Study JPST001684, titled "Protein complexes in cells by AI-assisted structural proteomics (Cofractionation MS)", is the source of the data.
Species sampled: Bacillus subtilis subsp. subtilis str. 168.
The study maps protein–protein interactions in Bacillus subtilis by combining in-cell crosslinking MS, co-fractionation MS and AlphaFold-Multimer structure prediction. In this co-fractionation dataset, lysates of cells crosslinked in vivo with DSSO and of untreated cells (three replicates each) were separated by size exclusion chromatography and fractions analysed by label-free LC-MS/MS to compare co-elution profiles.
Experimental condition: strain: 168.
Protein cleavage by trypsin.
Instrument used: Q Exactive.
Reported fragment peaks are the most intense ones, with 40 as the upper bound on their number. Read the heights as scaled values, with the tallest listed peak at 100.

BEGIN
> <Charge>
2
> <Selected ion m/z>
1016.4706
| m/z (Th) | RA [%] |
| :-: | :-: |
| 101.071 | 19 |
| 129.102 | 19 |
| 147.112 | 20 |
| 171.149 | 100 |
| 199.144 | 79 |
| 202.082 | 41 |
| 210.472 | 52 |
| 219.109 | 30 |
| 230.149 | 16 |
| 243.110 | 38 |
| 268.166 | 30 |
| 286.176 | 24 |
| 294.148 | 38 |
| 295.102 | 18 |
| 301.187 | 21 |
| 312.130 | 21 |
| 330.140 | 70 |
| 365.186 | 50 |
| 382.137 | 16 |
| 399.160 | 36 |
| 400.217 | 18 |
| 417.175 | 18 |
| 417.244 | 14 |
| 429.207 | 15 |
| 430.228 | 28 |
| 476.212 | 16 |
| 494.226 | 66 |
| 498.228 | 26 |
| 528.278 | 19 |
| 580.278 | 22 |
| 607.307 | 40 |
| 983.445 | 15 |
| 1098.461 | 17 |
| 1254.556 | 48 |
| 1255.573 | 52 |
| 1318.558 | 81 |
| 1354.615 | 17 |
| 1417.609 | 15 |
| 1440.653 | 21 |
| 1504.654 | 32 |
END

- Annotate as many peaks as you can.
  101.071 -> imm. Q, 129.102 -> y1-H2O, 147.112 -> y1, 171.149 -> a2, 199.144 -> b2, 202.082 -> int SN, 230.149 -> y2-CH4SO, 243.110 -> int NQ, 268.166 -> b3-H2O, 286.176 -> b3, 294.148 -> y2, 301.187 -> y3-CH4SO, 312.130 -> int SNQ-H2O, 330.140 -> int SNQ, 365.186 -> y3, 400.217 -> b4, 429.207 -> int VSNQ, 430.228 -> y4-CH4SO, 476.212 -> y4-H2O, 494.226 -> y4, 528.278 -> b5, 607.307 -> y5, 983.445 -> y8, 1098.461 -> y9, 1254.556 -> y11-CH4SO, 1318.558 -> y11, 1417.609 -> y12, 1440.653 -> y13-CH4SO, 1504.654 -> y13

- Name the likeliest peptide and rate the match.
  VVSNQSVGYDNFDIEAM(ox)K [99%]

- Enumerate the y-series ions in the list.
  y1, y2, y3, y4, y5, y8, y9, y11, y12 and y13.

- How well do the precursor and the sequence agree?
  Against the calculated m/z of 1016.4700, the error is +0.6 ppm.